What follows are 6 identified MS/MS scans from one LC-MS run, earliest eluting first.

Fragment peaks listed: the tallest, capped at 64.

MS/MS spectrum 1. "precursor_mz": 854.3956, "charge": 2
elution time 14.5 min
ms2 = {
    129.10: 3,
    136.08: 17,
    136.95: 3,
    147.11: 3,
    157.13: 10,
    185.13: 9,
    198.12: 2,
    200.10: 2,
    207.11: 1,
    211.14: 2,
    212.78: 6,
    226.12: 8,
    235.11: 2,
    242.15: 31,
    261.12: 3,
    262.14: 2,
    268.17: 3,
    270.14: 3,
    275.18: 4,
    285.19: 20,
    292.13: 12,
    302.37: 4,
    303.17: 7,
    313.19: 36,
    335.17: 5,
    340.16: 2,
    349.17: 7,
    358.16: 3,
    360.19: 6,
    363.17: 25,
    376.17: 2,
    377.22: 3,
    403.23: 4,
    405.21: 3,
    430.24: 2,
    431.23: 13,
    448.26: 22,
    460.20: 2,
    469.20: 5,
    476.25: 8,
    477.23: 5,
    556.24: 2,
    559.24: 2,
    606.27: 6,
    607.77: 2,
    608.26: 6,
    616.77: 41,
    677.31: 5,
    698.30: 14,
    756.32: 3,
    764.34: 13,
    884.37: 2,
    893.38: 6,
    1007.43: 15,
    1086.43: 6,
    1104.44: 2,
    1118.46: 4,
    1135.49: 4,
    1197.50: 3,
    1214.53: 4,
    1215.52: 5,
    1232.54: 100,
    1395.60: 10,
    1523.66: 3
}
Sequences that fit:
1. ALGAYPQNESAEQSDK, very high
Bonds covered: 14 of 15; Protein's organism: Legionella pneumophila; Residues the ladder does not order: A1-L2
Interpreted peaks: y1 (147.11), y2 (262.14), y3 (349.17), y4 (477.23), y5 (606.27), y6 (677.31), y7 (764.34), y8 (893.38), y9 (1007.43), y10 (1135.49), y11 (1232.54), y11++ (616.77), y12 (1395.60), y12++ (698.30), y14 (1523.66), b2 (185.13), b3 (242.15), b4 (313.19), b5 (476.25), y1-H2O (129.10), y4-NH3 (460.20), y10-NH3 (1118.46), y10-H2O++ (559.24), y11-NH3 (1215.52), y11-H2O++ (607.77), y11-NH3++ (608.26), b12-NH3 (1214.53), a2 (157.13), a4 (285.19), a5 (448.26), internal-PQ-CO (198.12), internal-AY-CO (207.11), internal-PQ (226.12), internal-AY (235.11), internal-YP (261.12), internal-GAY (292.13), internal-PQN (340.16), internal-LGAY (405.21), internal-PQNE (469.20), internal-PQNES (556.24), Y immonium (136.08)

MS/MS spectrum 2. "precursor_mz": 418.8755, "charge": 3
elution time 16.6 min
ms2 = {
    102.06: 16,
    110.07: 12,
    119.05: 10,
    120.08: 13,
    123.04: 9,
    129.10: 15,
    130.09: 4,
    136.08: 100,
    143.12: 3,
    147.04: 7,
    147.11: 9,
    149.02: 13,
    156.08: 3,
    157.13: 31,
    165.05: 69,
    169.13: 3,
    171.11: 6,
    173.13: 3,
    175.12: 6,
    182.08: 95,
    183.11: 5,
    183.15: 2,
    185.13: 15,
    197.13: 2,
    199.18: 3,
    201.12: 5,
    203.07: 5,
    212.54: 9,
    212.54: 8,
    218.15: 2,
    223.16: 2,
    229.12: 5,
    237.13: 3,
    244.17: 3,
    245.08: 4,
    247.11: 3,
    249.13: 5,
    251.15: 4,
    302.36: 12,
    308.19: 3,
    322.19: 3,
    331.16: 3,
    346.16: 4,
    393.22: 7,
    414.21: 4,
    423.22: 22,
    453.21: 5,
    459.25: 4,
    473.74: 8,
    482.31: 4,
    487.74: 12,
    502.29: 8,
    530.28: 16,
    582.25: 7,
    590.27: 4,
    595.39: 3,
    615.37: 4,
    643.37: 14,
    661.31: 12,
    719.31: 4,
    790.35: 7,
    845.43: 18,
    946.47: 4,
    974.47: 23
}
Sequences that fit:
1. ALAHHISDEVY, very high
Bonds covered: 7 of 10; Protein's organism: Legionella pneumophila; Residues the ladder does not order: A1-L2, A3-H4, S7-D8
Interpreted peaks: y1 (182.08), b2 (185.13), b4 (393.22), b5 (530.28), b6 (643.37), b6++ (322.19), b8 (845.43), b8++ (423.22), b9 (974.47), b9++ (487.74), b8-H2O++ (414.21), a2 (157.13), a5 (502.29), a6 (615.37), a9 (946.47), internal-IS-CO (173.13), internal-IS-H2O (183.11), internal-IS (201.12), internal-SD (203.07), internal-HI-CO (223.16), internal-EV (229.12), internal-DE (245.08), internal-HI (251.15), internal-AHH (346.16), internal-HISD (453.21), internal-LAHH (459.25), E immonium (102.06), H immonium (110.07), Y immonium (136.08)

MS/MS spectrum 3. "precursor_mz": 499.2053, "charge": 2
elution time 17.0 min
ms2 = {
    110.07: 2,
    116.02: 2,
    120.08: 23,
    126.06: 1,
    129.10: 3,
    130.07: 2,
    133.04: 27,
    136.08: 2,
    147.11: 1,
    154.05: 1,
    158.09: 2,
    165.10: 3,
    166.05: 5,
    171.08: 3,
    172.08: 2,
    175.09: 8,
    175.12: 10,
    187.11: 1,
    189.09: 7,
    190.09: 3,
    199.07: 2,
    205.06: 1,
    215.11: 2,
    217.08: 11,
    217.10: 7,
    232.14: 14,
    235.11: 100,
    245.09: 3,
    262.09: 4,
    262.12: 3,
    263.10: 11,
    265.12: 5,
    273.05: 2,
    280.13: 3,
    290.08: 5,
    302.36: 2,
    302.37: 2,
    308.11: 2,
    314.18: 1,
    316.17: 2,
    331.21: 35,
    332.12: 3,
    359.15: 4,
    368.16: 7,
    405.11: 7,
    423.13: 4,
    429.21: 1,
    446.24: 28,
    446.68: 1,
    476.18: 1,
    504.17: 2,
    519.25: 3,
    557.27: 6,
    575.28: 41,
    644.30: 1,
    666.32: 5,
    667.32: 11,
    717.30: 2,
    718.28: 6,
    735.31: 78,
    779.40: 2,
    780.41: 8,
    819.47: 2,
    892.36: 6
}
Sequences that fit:
1. DFC[+57.0215]EDVGR, very high
Bonds covered: 6 of 7; Residues the ladder does not order: D1-F2
Interpreted peaks: y1 (175.12), y2 (232.14), y3 (331.21), y4 (446.24), y5 (575.28), y6 (735.31), y6++ (368.16), b2 (263.10), b3 (423.13), y1-NH3 (158.09), y2-NH3 (215.11), y3-NH3 (314.18), y4-NH3 (429.21), y5-H2O (557.27), y6-H2O (717.30), y6-NH3 (718.28), y6-H2O++ (359.15), b2-H2O (245.09), a2 (235.11), internal-C[+57.0215]E-CO (262.09), internal-C[+57.0215]E (290.08), internal-FC[+57.0215] (308.11), internal-C[+57.0215]ED (405.11), internal-C[+57.0215]EDV (504.17), F immonium (120.08), C(cam) immonium (133.04)

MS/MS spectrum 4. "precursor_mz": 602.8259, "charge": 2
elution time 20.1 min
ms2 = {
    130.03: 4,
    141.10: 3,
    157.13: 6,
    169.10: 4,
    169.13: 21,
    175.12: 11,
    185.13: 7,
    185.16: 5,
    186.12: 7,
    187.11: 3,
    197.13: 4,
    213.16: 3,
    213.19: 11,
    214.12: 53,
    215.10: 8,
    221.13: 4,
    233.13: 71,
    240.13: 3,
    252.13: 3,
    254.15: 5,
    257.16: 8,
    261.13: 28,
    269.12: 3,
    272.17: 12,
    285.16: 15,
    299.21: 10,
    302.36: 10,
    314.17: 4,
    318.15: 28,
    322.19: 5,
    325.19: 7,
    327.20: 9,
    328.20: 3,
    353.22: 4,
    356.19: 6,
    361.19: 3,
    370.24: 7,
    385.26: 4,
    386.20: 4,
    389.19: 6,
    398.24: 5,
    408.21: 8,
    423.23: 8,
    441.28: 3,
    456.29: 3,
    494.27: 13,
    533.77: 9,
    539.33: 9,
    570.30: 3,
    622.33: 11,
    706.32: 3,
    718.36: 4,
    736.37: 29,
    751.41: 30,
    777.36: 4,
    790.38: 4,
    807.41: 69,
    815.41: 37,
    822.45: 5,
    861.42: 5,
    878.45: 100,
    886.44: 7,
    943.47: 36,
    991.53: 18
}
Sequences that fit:
1. GGVIAANQATFR, very high
Bonds covered: 9 of 11; Residues the ladder does not order: G1-V3
Interpreted peaks: y1 (175.12), y2 (322.19), y3 (423.23), y4 (494.27), y5 (622.33), y6 (736.37), y7 (807.41), y8 (878.45), y9 (991.53), b3 (214.12), b4 (327.20), b5 (398.24), y7-NH3 (790.38), y8-NH3 (861.42), a3 (186.12), a4 (299.21), a5 (370.24), internal-IA-CO (157.13), internal-IA (185.13), internal-VI-CO (185.16), internal-VI (213.16)

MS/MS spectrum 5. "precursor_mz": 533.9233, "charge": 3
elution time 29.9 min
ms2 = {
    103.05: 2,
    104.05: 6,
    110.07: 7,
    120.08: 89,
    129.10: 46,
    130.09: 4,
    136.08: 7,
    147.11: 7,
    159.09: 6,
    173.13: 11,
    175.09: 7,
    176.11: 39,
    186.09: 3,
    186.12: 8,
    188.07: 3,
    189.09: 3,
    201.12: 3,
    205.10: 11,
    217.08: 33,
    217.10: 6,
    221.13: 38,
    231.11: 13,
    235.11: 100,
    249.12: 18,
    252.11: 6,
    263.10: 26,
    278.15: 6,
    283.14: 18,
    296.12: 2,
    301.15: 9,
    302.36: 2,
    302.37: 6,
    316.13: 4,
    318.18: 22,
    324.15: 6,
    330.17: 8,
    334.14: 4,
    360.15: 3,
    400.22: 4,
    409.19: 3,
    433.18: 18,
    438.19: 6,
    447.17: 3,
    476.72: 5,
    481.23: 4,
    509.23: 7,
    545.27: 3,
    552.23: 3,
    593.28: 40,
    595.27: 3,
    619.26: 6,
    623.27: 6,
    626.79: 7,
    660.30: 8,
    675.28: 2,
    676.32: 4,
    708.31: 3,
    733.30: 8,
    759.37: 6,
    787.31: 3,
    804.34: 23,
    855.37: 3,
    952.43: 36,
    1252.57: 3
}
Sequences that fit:
1. FTVN[+0.9840]GKPFDPSMMK, very high
Bonds covered: 9 of 13; Residues the ladder does not order: F1-T2, N4-K6, P10-S11
Interpreted peaks: y1 (147.11), y2 (278.15), y3 (409.19), y5 (593.28), y6 (708.31), y7 (855.37), y8 (952.43), y8++ (476.72), y11 (1252.57), y11++ (626.79), y12++ (676.32), b2 (249.12), y1-H2O (129.10), y1-NH3 (130.09), b2-H2O (231.11), a2 (221.13), internal-N[+0.9840]GK (301.15), internal-PSM (316.13), internal-PFD (360.15), internal-VN[+0.9840]GK (400.22), internal-PSMM (447.17), internal-PFDPSM (675.28), M immonium (104.05), F immonium (120.08)

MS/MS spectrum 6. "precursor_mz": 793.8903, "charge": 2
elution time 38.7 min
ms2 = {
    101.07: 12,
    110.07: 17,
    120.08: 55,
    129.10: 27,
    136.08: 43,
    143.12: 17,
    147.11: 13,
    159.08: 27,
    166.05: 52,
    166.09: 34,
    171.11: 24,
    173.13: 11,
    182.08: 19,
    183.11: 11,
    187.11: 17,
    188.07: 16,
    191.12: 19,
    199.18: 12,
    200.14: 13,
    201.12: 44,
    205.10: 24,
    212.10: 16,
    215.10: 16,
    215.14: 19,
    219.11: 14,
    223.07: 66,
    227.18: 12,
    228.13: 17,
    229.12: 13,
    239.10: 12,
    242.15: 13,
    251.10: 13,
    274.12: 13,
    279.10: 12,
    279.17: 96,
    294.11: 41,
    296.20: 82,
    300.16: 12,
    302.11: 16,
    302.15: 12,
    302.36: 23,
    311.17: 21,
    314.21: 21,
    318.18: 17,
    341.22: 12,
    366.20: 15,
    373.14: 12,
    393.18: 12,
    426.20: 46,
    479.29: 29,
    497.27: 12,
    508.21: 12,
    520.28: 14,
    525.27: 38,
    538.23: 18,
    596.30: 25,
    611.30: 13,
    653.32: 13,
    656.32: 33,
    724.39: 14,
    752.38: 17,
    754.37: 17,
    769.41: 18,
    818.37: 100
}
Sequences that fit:
1. AVEENLLPNVDVAGM[+15.9949], very high
Bonds covered: 9 of 14; Residues the ladder does not order: A1-V2, E4-L6, P8-V10
Interpreted peaks: y1 (166.05), y2 (223.07), y3 (294.11), y4 (393.18), y5 (508.21), y8 (818.37), b2 (171.11), b3 (300.16), b6 (656.32), b7 (769.41), y2-CH4SO (159.08), y8-CH4SO (754.37), b7-NH3 (752.38), a2 (143.12), internal-VAG (228.13), internal-PNV (311.17), internal-NLL (341.22), internal-EEN (373.14), internal-PNVD (426.20), internal-PNVDV (525.27), internal-PNVDVA (596.30)

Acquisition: Species of origin: Legionella pneumophila. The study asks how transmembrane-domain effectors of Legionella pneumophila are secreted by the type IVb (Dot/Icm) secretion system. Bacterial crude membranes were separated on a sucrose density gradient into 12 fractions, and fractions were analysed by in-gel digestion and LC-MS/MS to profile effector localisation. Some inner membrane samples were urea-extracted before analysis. Cleavage enzyme: trypsin. The mass spectrometer used was Q Exactive, with HCD as the fragmentation method.